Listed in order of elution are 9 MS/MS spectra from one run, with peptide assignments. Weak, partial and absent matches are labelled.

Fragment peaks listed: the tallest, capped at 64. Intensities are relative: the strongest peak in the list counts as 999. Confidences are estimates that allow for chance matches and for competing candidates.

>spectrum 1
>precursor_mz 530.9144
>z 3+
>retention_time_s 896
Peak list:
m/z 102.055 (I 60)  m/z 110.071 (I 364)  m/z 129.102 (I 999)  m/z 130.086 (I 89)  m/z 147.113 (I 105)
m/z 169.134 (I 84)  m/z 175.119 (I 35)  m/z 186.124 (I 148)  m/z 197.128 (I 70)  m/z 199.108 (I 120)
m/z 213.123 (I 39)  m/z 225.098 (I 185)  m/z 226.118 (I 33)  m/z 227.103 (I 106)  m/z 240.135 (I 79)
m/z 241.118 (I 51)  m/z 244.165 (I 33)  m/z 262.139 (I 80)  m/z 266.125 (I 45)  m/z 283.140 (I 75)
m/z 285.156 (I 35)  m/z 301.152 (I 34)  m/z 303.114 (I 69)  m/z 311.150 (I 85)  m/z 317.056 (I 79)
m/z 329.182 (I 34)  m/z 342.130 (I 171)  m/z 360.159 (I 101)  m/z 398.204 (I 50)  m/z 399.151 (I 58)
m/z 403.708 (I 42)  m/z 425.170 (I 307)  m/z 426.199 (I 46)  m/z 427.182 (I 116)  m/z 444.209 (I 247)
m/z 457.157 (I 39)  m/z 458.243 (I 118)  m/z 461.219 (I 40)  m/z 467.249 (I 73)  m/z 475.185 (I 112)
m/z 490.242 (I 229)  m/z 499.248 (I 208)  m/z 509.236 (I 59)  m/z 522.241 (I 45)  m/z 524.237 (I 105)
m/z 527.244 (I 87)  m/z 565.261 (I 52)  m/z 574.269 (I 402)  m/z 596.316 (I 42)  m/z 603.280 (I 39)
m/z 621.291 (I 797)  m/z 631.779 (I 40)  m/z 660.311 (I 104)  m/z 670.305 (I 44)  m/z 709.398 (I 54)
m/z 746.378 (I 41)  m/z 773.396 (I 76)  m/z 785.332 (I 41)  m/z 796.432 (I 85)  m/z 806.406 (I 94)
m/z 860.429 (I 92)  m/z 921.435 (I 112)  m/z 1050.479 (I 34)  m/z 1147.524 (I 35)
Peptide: KEADPEDGKPVM(+31.99)DK
ID confidence: 0.90
Not ruled out: none
Mass error: -1.8 ppm; Matched intensity: 71%; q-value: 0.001
Interpreted peaks: 147.113 is y(1) | 262.139 is y(2) | 425.170 is y(3) | 524.237 is y(4) | 621.291 is y(5) | 311.150 is y(5)++ | 806.406 is y(7) | 403.708 is y(7)++ | 921.435 is y(8) | 461.219 is y(8)++ | 1050.479 is y(9) | 1147.524 is y(10) | 574.269 is y(10)++ | 631.779 is y(11)++ | 329.182 is b(3) | 444.209 is b(4) | 670.305 is b(6) | 785.332 is b(7) | 129.102 is y(1)-H2O | 130.086 is y(1)-NH3 | 603.280 is y(5)-H2O | 565.261 is y(10)-H2O++ | 240.135 is b(2)-H2O | 241.118 is b(2)-NH3 | 426.199 is b(4)-H2O | 427.182 is b(4)-NH3 | 169.134 is PV-CO internal | 186.124 is GK internal | 197.128 is PV internal | 199.108 is PE-CO internal | 227.103 is PE internal | 301.152 is DGK internal | 342.130 is DPE internal | 360.159 is PVM(+31.99) internal | 398.204 is DGKP internal | 399.151 is PEDG internal | 457.157 is DPED internal | 475.185 is PVM(+31.99)D internal | 527.244 is PEDGK internal | 102.055 is immonium E

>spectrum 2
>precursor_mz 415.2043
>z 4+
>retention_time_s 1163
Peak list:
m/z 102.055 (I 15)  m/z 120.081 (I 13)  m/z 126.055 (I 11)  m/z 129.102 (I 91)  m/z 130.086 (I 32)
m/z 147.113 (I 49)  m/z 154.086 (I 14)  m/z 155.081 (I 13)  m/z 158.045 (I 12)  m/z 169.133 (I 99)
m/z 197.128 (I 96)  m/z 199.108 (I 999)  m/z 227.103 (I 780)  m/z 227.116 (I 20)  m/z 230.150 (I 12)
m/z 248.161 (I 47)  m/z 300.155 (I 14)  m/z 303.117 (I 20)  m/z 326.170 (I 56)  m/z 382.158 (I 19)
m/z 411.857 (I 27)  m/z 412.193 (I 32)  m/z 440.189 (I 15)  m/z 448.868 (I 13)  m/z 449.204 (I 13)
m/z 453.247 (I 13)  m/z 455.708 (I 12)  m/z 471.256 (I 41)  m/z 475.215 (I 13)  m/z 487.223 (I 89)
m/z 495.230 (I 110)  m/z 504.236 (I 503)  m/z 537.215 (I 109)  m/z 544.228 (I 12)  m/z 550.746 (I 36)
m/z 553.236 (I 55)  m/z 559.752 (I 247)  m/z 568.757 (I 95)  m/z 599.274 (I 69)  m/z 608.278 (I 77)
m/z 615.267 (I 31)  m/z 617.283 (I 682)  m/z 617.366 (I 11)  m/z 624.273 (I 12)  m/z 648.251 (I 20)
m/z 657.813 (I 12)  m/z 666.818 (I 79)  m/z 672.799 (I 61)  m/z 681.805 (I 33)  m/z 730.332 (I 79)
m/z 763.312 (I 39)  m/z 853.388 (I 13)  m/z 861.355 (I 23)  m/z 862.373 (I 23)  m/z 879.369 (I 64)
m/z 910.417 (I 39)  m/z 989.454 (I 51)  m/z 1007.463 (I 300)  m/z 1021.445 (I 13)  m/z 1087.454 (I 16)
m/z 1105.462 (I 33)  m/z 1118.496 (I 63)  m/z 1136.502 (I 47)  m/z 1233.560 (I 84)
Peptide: KTAQEGDHGSHVYTK
ID confidence: 0.35
Not ruled out: none
Interpreted peaks: 147.113 is y(1) | 248.161 is y(2) | 230.150 is b(2) | 730.332 is b(7) | 129.102 is y(1)-H2O | 130.086 is y(1)-NH3 | 102.055 is immonium E

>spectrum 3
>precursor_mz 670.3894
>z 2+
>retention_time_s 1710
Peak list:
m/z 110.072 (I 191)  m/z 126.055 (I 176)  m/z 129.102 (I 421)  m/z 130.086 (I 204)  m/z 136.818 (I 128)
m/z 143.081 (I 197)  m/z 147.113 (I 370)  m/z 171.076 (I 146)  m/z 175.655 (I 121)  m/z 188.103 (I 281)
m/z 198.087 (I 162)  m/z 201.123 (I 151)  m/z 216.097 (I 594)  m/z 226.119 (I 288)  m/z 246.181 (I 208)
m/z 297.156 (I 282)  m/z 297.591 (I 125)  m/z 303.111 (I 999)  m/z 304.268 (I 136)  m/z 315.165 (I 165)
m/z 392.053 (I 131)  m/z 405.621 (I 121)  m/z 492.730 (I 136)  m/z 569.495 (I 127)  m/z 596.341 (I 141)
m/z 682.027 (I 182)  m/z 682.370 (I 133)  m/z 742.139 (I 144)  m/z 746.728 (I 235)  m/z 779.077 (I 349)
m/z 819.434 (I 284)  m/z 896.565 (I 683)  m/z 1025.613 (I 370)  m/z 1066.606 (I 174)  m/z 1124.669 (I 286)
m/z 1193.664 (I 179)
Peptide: NTVEPLRGNLVK
ID confidence: 0.90
Not ruled out: none
Mass error: +1.7 ppm; Matched intensity: 48%; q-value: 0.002; Termini: one end was not made by the enzyme
Interpreted peaks: 147.113 is y(1) | 246.181 is y(2) | 896.565 is y(8) | 1025.613 is y(9) | 1124.669 is y(10) | 216.097 is b(2) | 315.165 is b(3) | 1193.664 is b(11) | 129.102 is y(1)-H2O | 130.086 is y(1)-NH3 | 198.087 is b(2)-H2O | 297.156 is b(3)-H2O | 188.103 is a(2) | 201.123 is TV internal

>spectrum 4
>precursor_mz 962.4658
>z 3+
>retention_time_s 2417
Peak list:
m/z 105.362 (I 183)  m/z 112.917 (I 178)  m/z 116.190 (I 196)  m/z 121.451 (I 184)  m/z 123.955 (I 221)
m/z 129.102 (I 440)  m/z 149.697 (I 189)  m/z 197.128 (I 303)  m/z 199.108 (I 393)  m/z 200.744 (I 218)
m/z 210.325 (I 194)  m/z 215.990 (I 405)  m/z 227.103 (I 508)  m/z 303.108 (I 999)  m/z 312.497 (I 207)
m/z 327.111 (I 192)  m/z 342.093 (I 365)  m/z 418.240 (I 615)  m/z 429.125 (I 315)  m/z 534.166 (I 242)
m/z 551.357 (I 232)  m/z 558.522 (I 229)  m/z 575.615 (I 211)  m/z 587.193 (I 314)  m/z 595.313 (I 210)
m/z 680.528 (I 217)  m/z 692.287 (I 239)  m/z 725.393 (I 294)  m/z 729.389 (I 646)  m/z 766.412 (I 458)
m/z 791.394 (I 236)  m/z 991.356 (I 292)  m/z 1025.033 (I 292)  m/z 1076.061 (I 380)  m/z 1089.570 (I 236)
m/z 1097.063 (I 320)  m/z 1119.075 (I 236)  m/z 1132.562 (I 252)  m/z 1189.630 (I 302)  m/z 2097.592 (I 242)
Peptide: EDDSSASTSQSTRAASIFGGAKPVDTAAR selected as M+2
ID confidence: 0.55
Not ruled out: none
Interpreted peaks: 418.240 is y(4) | 729.389 is y(7) | 1189.630 is y(12) | 595.313 is y(12)++ | 766.412 is y(16)++ | 534.166 is b(5) | 342.093 is b(3)-H2O | 429.125 is b(4)-H2O | 587.193 is b(6)-H2O

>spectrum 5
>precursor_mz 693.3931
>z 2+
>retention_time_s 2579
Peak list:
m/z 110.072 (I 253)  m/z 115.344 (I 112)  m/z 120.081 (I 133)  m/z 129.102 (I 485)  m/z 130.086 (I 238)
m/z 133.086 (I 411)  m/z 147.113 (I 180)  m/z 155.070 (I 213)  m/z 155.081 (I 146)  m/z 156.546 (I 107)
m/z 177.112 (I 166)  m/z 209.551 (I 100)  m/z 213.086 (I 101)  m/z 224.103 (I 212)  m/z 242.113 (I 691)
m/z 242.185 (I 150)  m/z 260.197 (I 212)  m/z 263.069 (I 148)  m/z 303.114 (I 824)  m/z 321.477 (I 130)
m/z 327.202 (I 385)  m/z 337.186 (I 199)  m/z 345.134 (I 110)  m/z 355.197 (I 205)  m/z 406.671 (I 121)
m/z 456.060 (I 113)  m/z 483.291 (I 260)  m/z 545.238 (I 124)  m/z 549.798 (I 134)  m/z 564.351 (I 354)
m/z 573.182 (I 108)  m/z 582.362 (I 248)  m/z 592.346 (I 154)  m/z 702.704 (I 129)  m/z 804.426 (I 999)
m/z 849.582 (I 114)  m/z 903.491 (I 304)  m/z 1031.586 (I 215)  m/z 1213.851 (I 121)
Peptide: PGSIKVPDQGFIK
ID confidence: 0.99
Not ruled out: none
Mass error: +0.1 ppm; Matched intensity: 64%; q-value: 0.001; Termini: one end was not made by the enzyme
Interpreted peaks: 147.113 is y(1) | 260.197 is y(2) | 592.346 is y(5) | 804.426 is y(7) | 903.491 is y(8) | 1031.586 is y(9) | 155.081 is b(2) | 242.113 is b(3) | 355.197 is b(4) | 483.291 is b(5) | 582.362 is b(6) | 129.102 is y(1)-H2O | 130.086 is y(1)-NH3 | 242.185 is y(2)-H2O | 224.103 is b(3)-H2O | 337.186 is b(4)-H2O | 564.351 is b(6)-H2O | 327.202 is a(4) | 213.086 is PD internal | 545.238 is PDQGF internal | 120.081 is immonium F

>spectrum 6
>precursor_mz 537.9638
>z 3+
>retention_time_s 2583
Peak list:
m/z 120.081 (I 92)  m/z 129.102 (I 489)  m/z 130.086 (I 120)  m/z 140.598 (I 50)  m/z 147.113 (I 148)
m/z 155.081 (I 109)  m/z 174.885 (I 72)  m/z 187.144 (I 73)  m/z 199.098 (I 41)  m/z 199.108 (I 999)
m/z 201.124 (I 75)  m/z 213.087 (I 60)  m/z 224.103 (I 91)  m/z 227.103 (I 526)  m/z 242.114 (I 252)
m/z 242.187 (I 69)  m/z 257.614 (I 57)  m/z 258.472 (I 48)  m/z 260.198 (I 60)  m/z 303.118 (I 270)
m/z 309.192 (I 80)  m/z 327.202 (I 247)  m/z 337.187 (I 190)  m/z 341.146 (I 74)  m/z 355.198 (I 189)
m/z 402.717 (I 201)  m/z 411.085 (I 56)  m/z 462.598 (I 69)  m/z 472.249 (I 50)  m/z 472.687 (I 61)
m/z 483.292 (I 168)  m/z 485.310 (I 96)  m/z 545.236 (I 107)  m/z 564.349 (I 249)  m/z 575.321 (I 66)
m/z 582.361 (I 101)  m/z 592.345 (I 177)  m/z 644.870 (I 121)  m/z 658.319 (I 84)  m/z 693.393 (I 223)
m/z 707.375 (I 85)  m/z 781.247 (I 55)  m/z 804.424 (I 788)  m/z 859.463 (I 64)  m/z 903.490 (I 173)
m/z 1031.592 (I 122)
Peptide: PEPGSIKVPDQGFIK
ID confidence: 0.99
Not ruled out: none
Mass error: +1.7 ppm; Matched intensity: 77%; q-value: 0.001; Termini: one end was not made by the enzyme
Interpreted peaks: 147.113 is y(1) | 260.198 is y(2) | 592.345 is y(5) | 707.375 is y(6) | 804.424 is y(7) | 402.717 is y(7)++ | 903.490 is y(8) | 1031.592 is y(9) | 644.870 is y(12)++ | 693.393 is y(13)++ | 462.598 is y(13)+++ | 227.103 is b(2) | 355.198 is b(7)++ | 129.102 is y(1)-H2O | 130.086 is y(1)-NH3 | 242.187 is y(2)-H2O | 575.321 is y(5)-NH3 | 199.108 is a(2) | 155.081 is PG internal | 201.124 is SI internal | 213.087 is PD internal | 224.103 is PGS-H2O internal | 242.114 is PGS internal | 341.146 is PDQ internal | 483.292 is PGSIK internal | 545.236 is PDQGF internal | 582.361 is PGSIKV internal | 658.319 is PDQGFI internal | 120.081 is immonium F

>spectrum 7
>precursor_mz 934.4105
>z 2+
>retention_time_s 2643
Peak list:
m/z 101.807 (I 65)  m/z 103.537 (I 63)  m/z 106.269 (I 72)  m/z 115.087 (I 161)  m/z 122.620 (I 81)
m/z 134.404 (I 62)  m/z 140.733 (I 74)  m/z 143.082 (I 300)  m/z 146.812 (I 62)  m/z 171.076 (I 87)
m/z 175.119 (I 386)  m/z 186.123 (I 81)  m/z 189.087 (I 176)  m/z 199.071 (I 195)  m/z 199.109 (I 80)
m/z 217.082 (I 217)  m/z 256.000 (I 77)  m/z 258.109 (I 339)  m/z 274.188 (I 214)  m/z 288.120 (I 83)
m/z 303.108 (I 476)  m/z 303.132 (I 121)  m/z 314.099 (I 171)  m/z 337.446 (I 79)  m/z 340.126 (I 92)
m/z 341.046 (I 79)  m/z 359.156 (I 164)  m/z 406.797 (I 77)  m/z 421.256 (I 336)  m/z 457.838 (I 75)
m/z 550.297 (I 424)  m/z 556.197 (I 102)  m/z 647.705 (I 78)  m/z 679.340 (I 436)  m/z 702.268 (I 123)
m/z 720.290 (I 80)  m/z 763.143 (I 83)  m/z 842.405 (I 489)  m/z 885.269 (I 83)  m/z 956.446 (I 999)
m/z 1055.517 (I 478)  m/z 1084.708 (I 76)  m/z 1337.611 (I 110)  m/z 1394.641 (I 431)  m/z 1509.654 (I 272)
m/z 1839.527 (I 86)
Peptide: AADTDGD(-18.01)GQVNYEEFVR
ID confidence: 0.85
Not ruled out: none
Mass error: +2.4 ppm; Matched intensity: 71%; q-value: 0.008
Interpreted peaks: 175.119 is y(1) | 274.188 is y(2) | 421.256 is y(3) | 550.297 is y(4) | 679.340 is y(5) | 842.405 is y(6) | 956.446 is y(7) | 1055.517 is y(8) | 1337.611 is y(11) | 1394.641 is y(12) | 1509.654 is y(13) | 143.082 is b(2) | 258.109 is b(3) | 359.156 is b(4) | 115.087 is a(2) | 189.087 is DT-CO internal | 199.071 is DT-H2O internal | 217.082 is DT internal | 288.120 is ADT internal | 340.126 is GD(-18.01)GQ internal

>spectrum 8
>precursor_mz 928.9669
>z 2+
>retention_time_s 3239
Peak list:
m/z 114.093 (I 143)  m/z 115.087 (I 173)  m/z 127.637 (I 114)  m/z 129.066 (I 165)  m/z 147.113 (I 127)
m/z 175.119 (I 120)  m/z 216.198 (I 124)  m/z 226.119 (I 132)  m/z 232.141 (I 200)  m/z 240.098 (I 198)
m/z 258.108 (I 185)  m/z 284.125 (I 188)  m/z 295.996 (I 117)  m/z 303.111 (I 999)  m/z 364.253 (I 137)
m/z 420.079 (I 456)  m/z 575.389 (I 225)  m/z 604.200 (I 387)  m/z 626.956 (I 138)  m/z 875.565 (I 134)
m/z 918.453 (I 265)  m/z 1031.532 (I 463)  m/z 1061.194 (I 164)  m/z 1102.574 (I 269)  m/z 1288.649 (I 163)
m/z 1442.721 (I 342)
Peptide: EQRGPWALEEESLVGR selected as M+1
ID confidence: 0.98
Not ruled out: none
Matched intensity: 36%; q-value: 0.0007
Interpreted peaks: 175.119 is y(1) | 232.141 is y(2) | 918.453 is y(8) | 1031.532 is y(9) | 1102.574 is y(10) | 1288.649 is y(11) | 1442.721 is y(13) | 258.108 is b(2) | 240.098 is b(2)-H2O

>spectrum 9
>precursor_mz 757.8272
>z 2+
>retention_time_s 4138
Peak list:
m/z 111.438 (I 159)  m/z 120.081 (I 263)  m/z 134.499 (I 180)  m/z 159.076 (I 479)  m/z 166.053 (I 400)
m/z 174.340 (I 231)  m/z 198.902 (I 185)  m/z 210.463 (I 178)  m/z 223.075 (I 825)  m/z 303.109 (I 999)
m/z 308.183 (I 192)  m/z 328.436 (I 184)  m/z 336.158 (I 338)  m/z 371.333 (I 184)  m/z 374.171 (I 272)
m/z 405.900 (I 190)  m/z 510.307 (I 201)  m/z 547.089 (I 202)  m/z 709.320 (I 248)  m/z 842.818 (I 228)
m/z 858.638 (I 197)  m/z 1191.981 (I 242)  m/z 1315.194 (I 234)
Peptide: DGNGTVDFPEFLGM(+15.99)
ID confidence: 0.90
Not ruled out: none
Mass error: +0.2 ppm; Matched intensity: 41%; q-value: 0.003; Termini: one end was not made by the enzyme
Interpreted peaks: 166.053 is y(1) | 223.075 is y(2) | 336.158 is y(3) | 709.320 is y(6) | 159.076 is y(2)-CH4SO | 374.171 is FPE internal | 120.081 is immonium F

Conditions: Species of origin: Homo sapiens. Pilot label-free proteomics of buccal cell lysates comparing patients with schizophrenia and matched healthy control subjects, to find easy-to-collect biomarkers. Buccal swab proteins were profiled by data-dependent nanoLC-MS/MS. The protease here was trypsin. Setup: Q Exactive HF-X, HCD.